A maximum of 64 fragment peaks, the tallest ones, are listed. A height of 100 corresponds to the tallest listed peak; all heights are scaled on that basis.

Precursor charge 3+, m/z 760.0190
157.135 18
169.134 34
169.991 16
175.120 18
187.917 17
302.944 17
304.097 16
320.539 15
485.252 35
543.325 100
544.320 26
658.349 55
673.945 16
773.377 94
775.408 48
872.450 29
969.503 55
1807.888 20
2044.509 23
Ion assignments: y1 +R at 175.12, y5 at 543.33, y6 +N(deam) at 658.35, y7 +D at 773.38, y8 +V at 872.45, y9 +P at 969.50, y9 2+ at 485.25, int GMD at 304.10
ID: ATSQWFAGMDVDPVDN(deam)GPTLR (probable)
Formula: C99H148N26O34S
Error: -0.9 ppm
Share of listed intensity explained: 62%
Protein: Isoleucine--tRNA ligase (ileS, Q1LJB8)
Location: 432-452
Order taken from the database: A1-D12, G17-L20

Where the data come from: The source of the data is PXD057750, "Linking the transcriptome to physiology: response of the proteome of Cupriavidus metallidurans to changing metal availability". The sample is from Cupriavidus metallidurans CH34. Recorded for this sample: medium: Tris-buffered mineral salt medium with sodium gluconate. The proteins had been digested by trypsin. Note that the data were acquired on Orbitrap Exploris 480 with HCD fragmentation.